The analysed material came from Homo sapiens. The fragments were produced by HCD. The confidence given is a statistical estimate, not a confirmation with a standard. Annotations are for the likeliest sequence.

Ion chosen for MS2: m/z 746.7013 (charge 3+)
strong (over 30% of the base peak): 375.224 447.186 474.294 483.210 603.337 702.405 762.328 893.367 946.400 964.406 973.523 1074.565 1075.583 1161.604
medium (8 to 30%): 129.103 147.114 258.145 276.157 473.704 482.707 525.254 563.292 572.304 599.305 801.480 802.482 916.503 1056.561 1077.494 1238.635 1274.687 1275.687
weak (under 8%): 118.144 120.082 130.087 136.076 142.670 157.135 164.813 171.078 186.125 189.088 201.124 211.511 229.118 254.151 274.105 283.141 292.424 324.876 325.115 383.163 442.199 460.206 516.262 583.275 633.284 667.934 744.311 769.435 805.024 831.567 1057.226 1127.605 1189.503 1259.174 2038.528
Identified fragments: 147.114 -> y1+ +K, 276.157 -> y2+ +E, 375.224 -> y3+ +V, 474.294 -> y4+ +V, 603.337 -> y5+ +E, 702.405 -> y6+ +V, 801.480 -> y7+ +V, 916.503 -> y8+ +D, 973.523 -> y9+ +G, 1074.565 -> y10+ +T, 1161.604 -> y11+ +S, 1274.687 -> y12+ +L, 633.284 -> b6+, 762.328 -> b7+ +E, 893.367 -> b8+ +M, 447.186 -> b8++, 964.406 -> b9+ +A, 482.707 -> b9++, 1077.494 -> b10+ +L, 129.103 -> y1-H2O+, 130.087 -> y1-NH3+, 258.145 -> y2-H2O+, 1056.561 -> y10-H2O+, 572.304 -> y11-H2O++, 283.141 -> b2-H2O+, 744.311 -> b7-H2O+, 946.400 -> b9-H2O+, 473.704 -> b9-H2O++, 171.078 -> internal-TS-H2O, 189.088 -> internal-TS, 201.124 -> internal-LS, 229.118 -> internal-VE, 274.105 -> internal-GSE
Leading candidate: [+43.0058]-EKTSGSEMALSTGDVVEVVEK
Confidence: 99%
Mods: carbamylation on the N-terminus; Calculated monoisotopic mass: 2237.0733 Da; Error: +3.9 ppm; Bonds covered: 15 of 20; Neutral mass: 2237.082 Da